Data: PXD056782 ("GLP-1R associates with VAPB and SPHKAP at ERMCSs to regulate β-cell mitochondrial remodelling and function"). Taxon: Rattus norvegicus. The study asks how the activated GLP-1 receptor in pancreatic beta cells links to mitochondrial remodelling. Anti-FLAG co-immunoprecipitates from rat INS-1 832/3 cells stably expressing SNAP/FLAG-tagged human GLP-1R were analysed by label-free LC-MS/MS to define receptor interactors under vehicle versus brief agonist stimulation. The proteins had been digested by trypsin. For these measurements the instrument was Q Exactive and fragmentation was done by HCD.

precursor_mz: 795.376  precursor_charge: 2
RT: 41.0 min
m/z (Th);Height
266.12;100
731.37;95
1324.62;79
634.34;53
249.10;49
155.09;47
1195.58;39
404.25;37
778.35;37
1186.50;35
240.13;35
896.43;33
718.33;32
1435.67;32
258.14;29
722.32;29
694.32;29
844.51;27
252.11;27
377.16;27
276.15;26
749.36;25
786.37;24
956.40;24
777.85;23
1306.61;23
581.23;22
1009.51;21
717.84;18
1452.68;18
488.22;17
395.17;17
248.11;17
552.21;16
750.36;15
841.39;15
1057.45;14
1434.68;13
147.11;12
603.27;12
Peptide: HQEGEIFDTEKEK - 99%
Mods: none
Formula: C68H104N18O26
Intensity explained: 72%
Bond coverage: 11 of 12
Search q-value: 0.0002
Observed mass: 1588.737 Da
Order taken from the database: G4-E5
Ions assigned:
b2: 266.12
y11: 1324.62
y5: 634.34
b2-17: 249.10
y10: 1195.58
y3: 404.25
b10: 1186.50
y7: 896.43
y12-17^2+: 718.33
y12-17: 1435.67
y2-18: 258.14
b12^2+: 722.32
b6: 694.32
b3-18: 377.16
y2: 276.15
y6: 749.36
parent-18^2+: 786.37
b8: 956.40
y11-18: 1306.61
b5: 581.23
y8: 1009.51
y12-18^2+: 717.84
y12: 1452.68
b3: 395.17
b2-18: 248.11
b7: 841.39
b9: 1057.45
y12-18: 1434.68
y1: 147.11